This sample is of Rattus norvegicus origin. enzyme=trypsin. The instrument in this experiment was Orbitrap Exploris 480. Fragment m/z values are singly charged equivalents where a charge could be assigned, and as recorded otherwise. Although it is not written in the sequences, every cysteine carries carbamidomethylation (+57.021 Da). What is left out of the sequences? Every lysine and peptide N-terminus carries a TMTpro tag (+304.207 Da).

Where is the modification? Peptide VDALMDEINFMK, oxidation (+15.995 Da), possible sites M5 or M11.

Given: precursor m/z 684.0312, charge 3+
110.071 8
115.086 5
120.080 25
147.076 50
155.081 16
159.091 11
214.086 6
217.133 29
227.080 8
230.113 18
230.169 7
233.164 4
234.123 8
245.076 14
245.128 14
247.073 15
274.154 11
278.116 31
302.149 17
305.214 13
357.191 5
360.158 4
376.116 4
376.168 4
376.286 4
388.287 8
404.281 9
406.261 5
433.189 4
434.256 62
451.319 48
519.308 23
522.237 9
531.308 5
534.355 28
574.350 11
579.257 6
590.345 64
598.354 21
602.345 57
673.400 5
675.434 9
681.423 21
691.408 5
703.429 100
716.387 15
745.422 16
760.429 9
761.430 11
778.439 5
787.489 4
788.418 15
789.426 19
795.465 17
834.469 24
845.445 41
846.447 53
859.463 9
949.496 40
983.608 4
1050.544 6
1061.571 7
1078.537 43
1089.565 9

With the modification at M11, the peptide reads VDALMDEINFM[Oxidation]K. The evidence from b5 at 834.469, b6 at 949.496 and b7 at 1078.537 fits M11 and not M5.

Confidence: high
Peak identities: 120.080 [immonium F]; 305.214 [cleaved tag]; 360.158 [int LMD]; 376.116 [int MDE]; 376.286 [a1]; 404.281 [b1]; 451.319 [y1]; 519.308 [b2]; 522.237 [int INFM[Oxidation]]; 534.355 [y2-64]; 590.345 [b3]; 598.354 [y2]; 675.434 [a4]; 681.423 [y3-64]; 703.429 [b4]; 745.422 [y3]; 795.465 [y4-64]; 834.469 [b5]; 859.463 [y4]; 949.496 [b6]; 1050.544 [a7]; 1078.537 [b7]